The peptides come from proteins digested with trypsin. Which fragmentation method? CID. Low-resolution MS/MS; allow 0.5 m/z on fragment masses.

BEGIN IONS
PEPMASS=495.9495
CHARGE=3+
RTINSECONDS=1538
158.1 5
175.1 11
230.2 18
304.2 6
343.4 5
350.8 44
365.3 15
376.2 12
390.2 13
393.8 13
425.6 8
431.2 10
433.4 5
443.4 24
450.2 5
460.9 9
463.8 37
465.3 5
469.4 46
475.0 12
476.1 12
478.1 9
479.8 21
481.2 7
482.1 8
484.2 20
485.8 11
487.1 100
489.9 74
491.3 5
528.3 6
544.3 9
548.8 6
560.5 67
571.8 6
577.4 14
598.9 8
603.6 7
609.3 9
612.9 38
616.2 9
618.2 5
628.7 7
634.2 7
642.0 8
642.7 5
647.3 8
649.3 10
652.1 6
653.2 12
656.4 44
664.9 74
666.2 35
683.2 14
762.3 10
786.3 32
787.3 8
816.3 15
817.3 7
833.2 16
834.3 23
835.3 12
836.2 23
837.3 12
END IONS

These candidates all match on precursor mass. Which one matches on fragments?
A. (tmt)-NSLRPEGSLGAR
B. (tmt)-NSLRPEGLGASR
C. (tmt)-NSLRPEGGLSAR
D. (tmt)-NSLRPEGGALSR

B, peptide (tmt)-NSLRPEGLGASR. Match counts for b and y ions: 11 for A, 15 for B, 12 for C and 12 for D.

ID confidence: 0.99
Fragment assignments: 489.9 -> precursor-H2O 3+, 560.5 -> y6, 350.8 -> b4 2+, 656.4 -> b11 2+, 612.9 -> b10 2+, 463.8 -> b6 2+, 786.3 -> y8, 577.4 -> b9 2+, 390.2 -> y4, 393.8 -> y8 2+, 175.1 -> y1, 431.2 -> b2, 544.3 -> b3, 787.3 -> y8 isotope, 571.8 -> y11 2+, 548.8 -> b8 2+, 528.3 -> y10 2+